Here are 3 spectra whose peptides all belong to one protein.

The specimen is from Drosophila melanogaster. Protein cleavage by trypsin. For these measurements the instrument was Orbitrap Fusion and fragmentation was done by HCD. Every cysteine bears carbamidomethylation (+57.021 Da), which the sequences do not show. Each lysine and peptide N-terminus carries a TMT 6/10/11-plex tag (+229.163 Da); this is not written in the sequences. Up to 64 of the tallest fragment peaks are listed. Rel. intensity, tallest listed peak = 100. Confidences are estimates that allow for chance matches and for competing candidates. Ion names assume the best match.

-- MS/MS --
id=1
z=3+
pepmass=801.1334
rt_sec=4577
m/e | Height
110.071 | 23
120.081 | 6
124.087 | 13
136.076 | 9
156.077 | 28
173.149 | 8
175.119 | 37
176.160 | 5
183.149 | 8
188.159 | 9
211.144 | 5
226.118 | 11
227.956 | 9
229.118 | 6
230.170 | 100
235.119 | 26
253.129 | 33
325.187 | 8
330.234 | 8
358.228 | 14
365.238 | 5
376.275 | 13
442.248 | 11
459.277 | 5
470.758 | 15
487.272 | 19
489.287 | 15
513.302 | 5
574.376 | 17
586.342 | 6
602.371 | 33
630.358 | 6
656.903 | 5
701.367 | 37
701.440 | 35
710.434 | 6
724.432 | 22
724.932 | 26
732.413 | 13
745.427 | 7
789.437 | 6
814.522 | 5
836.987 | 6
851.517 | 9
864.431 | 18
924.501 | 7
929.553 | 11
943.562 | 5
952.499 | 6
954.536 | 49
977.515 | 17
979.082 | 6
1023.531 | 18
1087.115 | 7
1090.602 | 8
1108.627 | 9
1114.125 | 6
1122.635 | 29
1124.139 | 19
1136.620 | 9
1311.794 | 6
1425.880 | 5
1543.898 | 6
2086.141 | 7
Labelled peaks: 175.119 y1 +R, 630.358 y6, 954.536 y9 +PQV, 1311.794 y10 +K, 358.228 b1 +Q, 487.272 b2 +E, 586.342 b3 +V, 701.367 b4 +D, 864.431 b5 +Y, 977.515 b6 +L, 1090.602 b7 +L, 724.432 b8 2+ +K, 836.987 b10 2+ +PQ, 330.234 a1, 459.277 a2, 325.187 internal PQV, 136.076 imm(Y), 230.170 tag ion, 724.932 b8 2+ 13C
Likeliest peptide: QEVDYLLKPQVLAAAER (secure)

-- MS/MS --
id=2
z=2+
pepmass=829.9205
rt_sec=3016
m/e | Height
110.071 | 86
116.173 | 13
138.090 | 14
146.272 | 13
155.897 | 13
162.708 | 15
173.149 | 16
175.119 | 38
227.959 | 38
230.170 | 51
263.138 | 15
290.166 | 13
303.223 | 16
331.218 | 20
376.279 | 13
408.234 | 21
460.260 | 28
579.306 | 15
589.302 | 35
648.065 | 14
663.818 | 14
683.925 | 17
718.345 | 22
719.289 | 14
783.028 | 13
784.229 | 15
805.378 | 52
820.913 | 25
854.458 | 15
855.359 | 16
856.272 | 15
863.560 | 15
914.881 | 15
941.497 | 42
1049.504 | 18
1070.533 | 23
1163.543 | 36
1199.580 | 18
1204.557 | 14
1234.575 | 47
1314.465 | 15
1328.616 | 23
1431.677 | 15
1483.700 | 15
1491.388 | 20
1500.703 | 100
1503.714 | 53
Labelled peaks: 175.119 y1 +R, 854.458 y7, 941.497 y8 +S, 1070.533 y9 +E, 1199.580 y10 +E, 1328.616 y11 +E, 331.218 b1 +T, 460.260 b2 +E, 589.302 b3 +E, 718.345 b4 +E, 805.378 b5 +S, 1049.504 b7 +PF, 1163.543 b8 +N, 1234.575 b9 +A, 408.234 y3-NH3, 303.223 a1, 820.913 precursor-H2O 2+, 110.071 imm(H), 230.170 tag ion
Likeliest peptide: TEEESPFNAHLR (secure)

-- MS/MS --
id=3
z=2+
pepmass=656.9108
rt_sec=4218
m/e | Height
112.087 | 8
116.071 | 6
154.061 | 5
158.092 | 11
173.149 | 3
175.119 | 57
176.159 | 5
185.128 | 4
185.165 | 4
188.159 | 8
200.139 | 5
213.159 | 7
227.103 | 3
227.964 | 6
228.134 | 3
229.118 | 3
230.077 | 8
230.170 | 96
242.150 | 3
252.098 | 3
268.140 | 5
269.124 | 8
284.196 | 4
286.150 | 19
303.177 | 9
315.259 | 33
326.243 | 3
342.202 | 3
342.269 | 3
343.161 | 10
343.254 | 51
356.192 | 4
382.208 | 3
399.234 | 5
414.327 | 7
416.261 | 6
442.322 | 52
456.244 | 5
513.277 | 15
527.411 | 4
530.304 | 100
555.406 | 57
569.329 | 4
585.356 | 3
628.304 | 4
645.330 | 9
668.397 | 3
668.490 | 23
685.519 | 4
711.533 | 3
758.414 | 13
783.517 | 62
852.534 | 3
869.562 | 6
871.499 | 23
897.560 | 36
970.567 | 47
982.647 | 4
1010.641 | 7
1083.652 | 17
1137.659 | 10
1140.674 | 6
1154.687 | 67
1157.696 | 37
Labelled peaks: 175.119 y1 +R, 303.177 y2 +Q, 416.261 y3 +L, 530.304 y4 +N, 645.330 y5 +D, 758.414 y6 +I, 871.499 y7 +L, 970.567 y8 +V, 343.254 b1 +I, 442.322 b2 +V, 555.406 b3 +L, 668.490 b4 +I, 783.517 b5 +D, 897.560 b6 +N, 1010.641 b7 +L, 158.092 y1-NH3, 286.150 y2-NH3, 399.234 y3-NH3, 513.277 y4-NH3, 628.304 y5-NH3, 315.259 a1, 414.327 a2, 527.411 a3, 869.562 a6, 982.647 a7, 185.165 internal VL-CO, 200.139 internal NL-CO, 213.159 internal VL, 228.134 internal NL, 229.118 internal ID, 230.077 internal DN, 242.150 internal LQ, 326.243 internal VLI, 342.202 internal LID, 343.161 internal IDN, 356.192 internal NLQ, 456.244 internal LIDN, 112.087 imm(R-NH3), 230.170 tag ion
Likeliest peptide: IVLIDNLQR (secure)

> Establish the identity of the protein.
LP17541p (Dmel\CG3108, Q9W475).

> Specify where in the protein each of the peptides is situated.
TEEESPFNAHLR (710-721), QEVDYLLKPQVLAAAER (759-775), IVLIDNLQR (785-793).

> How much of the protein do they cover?
3%, that is 38 of 1132 residues.